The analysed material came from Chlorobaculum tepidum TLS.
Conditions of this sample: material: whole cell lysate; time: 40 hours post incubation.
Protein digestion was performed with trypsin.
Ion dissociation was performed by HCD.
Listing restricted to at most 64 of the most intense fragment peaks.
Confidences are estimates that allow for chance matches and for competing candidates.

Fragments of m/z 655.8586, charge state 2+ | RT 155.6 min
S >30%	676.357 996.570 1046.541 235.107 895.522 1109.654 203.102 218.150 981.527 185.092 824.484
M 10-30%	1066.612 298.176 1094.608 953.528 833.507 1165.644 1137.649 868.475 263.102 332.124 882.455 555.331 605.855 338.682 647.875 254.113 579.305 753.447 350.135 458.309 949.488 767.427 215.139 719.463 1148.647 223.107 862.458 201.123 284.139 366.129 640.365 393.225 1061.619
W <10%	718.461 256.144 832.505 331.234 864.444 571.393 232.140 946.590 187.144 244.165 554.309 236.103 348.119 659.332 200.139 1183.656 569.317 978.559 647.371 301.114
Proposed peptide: YSDLNFILLGR
Posterior probability: 0.90
Modifications: none
Elemental formula: C61H95N15O17
Monoisotopic mass: 1309.7030 Da
Mass error: -0.3 ppm
Matched intensity: 6%
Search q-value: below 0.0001
Source protein: D-alanyl-D-alanine carboxypeptidease, putative (CT0324, Q8KFK2)
Residues whose order the peaks leave open: Y1-D3, G10-R11
Fragment ions: {"232.14": "y2", "458.31": "y4", "571.39": "y5", "718.46": "y6", "832.51": "y7", "366.13": "b3", "348.12": "b3-H2O", "223.11": "a2"}